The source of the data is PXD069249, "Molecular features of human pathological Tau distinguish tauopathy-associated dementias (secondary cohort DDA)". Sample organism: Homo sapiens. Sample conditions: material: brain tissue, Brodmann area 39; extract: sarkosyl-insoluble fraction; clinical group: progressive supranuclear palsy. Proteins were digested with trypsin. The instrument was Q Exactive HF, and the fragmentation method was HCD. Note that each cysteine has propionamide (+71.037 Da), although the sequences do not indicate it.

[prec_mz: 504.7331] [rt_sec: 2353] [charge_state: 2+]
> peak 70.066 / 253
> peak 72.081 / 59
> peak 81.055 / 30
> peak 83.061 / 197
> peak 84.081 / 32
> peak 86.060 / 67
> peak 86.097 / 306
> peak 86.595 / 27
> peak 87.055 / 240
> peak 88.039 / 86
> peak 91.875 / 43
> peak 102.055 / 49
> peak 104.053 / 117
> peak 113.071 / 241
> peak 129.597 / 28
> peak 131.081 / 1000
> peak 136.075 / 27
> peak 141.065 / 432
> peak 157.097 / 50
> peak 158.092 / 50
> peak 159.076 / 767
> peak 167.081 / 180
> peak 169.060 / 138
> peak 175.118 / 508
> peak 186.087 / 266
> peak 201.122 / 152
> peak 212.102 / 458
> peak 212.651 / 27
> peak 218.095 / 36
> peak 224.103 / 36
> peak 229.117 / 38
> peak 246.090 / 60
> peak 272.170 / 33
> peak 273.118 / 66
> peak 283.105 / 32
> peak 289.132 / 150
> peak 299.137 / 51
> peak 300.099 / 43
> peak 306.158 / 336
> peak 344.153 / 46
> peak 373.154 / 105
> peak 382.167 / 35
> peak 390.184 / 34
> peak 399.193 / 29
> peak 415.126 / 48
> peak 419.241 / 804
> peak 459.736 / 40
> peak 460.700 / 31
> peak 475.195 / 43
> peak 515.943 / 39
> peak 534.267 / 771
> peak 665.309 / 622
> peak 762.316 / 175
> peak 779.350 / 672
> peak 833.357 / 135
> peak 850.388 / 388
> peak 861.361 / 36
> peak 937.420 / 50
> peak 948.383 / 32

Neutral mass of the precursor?
First m/z − 1.00728, then × 2: 1007.452 Da.

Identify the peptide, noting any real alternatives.
ASANMDLMR (confidence 0.99)

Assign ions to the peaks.
Imm-L/I 86.10, Imm-N 87.06, Imm-D 88.04, Imm-M 104.05, a2 131.08, b2-H2O 141.07, y1-NH3 158.09, b2 159.08, y1 175.12, int(AN) 186.09, int(DL-CO) 201.12, b3-H2O 212.10, int(NM-CO) 218.10, int(DL) 229.12, int(NM) 246.09, int(SAN) 273.12, y2-NH3 289.13, y2 306.16, b4 344.15, y3 419.24, y8-NH3 2+ 460.70, b5 475.20, y4 534.27, y5 665.31, y6 779.35, y7-NH3 833.36, y7 850.39, y8 937.42

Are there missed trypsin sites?
There are none.

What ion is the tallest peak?
The ion at m/z 131.081 is a2, corresponding to the first 2 residues (AS), charge 1+, minus CO.